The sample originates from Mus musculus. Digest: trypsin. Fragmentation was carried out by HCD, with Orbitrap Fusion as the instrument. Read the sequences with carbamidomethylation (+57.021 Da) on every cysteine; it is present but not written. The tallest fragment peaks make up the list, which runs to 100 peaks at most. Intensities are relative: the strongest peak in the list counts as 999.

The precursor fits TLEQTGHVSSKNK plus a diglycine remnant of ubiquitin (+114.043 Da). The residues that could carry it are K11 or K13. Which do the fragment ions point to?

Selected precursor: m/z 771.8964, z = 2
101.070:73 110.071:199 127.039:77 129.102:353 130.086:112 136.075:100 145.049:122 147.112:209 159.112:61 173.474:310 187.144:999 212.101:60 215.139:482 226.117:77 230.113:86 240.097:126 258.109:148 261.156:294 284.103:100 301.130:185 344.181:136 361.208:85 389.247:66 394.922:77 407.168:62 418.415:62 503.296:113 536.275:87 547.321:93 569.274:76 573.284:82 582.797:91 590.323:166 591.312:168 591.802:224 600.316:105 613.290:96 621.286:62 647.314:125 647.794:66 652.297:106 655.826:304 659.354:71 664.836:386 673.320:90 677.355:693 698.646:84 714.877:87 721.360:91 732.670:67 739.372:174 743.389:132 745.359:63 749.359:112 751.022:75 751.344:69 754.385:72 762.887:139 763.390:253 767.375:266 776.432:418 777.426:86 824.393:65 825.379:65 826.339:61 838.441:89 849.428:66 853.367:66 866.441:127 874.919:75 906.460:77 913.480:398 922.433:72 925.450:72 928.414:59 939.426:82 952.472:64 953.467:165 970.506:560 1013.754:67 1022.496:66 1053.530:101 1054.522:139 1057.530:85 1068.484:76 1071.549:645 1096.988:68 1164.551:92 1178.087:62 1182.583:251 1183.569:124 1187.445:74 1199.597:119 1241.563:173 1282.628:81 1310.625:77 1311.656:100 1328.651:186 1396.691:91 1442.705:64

Compatible with y1 at 147.112 and b12 at 1396.691: K11. Not compatible: K13. The site of modification is K11; the peptide is TLEQTGHVSSK[GG]NK.

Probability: 0.99
Annotation:
| m/z | ion |
|---|---|
| 187.14 | a2 |
| 677.36 | y5 |
| 1071.55 | y9 |
| 970.51 | y8 |
| 215.14 | b2 |
| 776.43 | y6 |
| 913.48 | y7 |
| 664.84 | y11 2+ |
| 129.10 | y1-H2O |
| 655.83 | y11-H2O 2+ |
| 261.16 | y2 |
| 767.38 | b7 |
| 763.39 | prec-NH3 2+ |
| 1182.58 | y10-NH3 |
| 591.80 | y10-NH3 2+ |
| 147.11 | y1 |
| 110.07 | imm. H |
| 1328.65 | y11 |
| 739.37 | a7 |
| 591.31 | y10-H2O 2+ |
| 590.32 | y4 |
| 953.47 | b9 |
| 258.11 | int EQ |
| 762.89 | prec-H2O 2+ |
| 1054.52 | y9-NH3 |
| 344.18 | b3 |
| 866.44 | b8 |
| 240.10 | int EQ-H2O |
| 1199.60 | y10 |
| 503.30 | y3 |
| 130.09 | y1-NH3 |
| 749.36 | b7-H2O |
| 600.32 | y10 2+ |
| 1053.53 | y9-H2O |
| 613.29 | b6-NH3 |
| 721.36 | y12 2+ |
| 1396.69 | b12 |
| 838.44 | a8 |
| 536.28 | y9 2+ |
| 230.11 | int QT |
| 573.28 | b5 |
| 1282.63 | b11 |
| 1310.63 | y11-H2O |
| 101.07 | imm. Q |
| 659.35 | y5-H2O |
| 1022.50 | b10-H2O |
| 212.10 | int QT-H2O |